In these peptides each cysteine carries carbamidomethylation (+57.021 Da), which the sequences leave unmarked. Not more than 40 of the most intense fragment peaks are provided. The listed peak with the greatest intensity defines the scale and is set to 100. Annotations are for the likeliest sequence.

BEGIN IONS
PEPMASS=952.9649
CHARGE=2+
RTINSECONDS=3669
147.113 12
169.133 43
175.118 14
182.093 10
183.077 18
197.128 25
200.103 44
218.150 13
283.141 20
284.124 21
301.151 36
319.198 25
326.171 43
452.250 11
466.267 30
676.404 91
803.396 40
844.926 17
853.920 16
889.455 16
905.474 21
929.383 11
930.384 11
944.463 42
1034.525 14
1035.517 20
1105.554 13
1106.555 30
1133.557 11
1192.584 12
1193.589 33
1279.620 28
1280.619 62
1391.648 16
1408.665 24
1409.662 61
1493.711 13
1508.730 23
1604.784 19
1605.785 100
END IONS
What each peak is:
147.113  y1
169.133  PV-CO internal
182.093  b2-H2O
183.077  b2-NH3
197.128  PV internal
200.103  b2
218.150  y2
283.141  b3-H2O
284.124  b3-NH3
301.151  b3
319.198  y3
326.171  PVE internal
466.267  y4
676.404  y6
905.474  y8
944.463  prec-NH3^2
1034.525  y9
1105.554  y10
1192.584  y11
1279.620  y12
1408.665  y13
1604.784  y15
Best match: QATPVESSAENDPIFTAK (prob. 99%)
Modified residues: none | Formula: C82H129N21O31 | Theoretical neutral mass: 1903.9163 Da | Error: -0.6 ppm | Intensity explained: 55% | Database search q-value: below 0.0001 | Source protein: Uncharacterized protein (TGME49_235380, S8EZW4) | Observed mass: 1903.915 Da | Stretches of unproven order: Q1-A2, P4-V5, N11-D12, P13-I14

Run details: Sample origin: Toxoplasma gondii ME49. Sample details: strain: ME49; extract: in-gel tryptic digest. Proteins were digested with trypsin. Which instrument? Orbitrap Eclipse.